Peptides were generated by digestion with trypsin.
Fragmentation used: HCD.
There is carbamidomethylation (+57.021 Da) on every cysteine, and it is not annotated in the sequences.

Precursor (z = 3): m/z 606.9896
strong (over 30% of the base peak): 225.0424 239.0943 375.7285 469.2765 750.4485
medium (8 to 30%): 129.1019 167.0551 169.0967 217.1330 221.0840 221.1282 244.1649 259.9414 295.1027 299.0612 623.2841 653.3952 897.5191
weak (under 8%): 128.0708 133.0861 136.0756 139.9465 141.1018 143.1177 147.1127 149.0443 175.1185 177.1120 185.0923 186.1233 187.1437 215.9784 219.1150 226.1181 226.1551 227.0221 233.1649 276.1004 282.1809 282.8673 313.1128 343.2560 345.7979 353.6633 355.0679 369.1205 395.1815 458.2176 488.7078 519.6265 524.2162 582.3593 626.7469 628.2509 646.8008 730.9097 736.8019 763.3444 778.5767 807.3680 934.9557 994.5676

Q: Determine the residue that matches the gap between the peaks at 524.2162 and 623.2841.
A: A gap of 99.0679 fits valine (V), residue mass 99.0684.

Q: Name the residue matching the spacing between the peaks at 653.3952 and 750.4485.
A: Difference 97.0533, in line with proline (P) (residue mass 97.0528).

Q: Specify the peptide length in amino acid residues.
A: Residue count: 16.

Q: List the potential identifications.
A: TFQM[+15.9949]VTTPFPALPQPK (0.99)

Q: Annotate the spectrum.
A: y7+ = 750.4485 | y4+ = 469.2765 | y7++ = 375.7285 | internal-PA = 169.0967 | y2+ = 244.1649 | y6+ = 653.3952 | a2+ = 221.1282 | y8+ = 897.5191 | b5+ = 623.2841 | y1-H2O+ = 129.1019 | b7-H2O+ = 807.3680 | internal-PQ = 226.1181 | y9+ = 994.5676 | internal-PA-CO = 141.1018 | b4+ = 524.2162 | y5+ = 582.3593 | y1+ = 147.1127 | internal-PAL = 282.1809 | internal-QM[+15.9949] = 276.1004 | y2-H2O+ = 226.1551

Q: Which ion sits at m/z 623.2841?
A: The peak at m/z 623.2841 is b5+: the first 5 residues (TFQMV), charge 1+.

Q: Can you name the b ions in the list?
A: b4 and b5.

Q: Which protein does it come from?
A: BRD4-interacting chromatin-remodeling complex-associated protein (BICRA, Q9NZM4), residues 942 to 957.

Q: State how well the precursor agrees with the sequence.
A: theoretical_mz=606.9868; error=+4.6 ppm.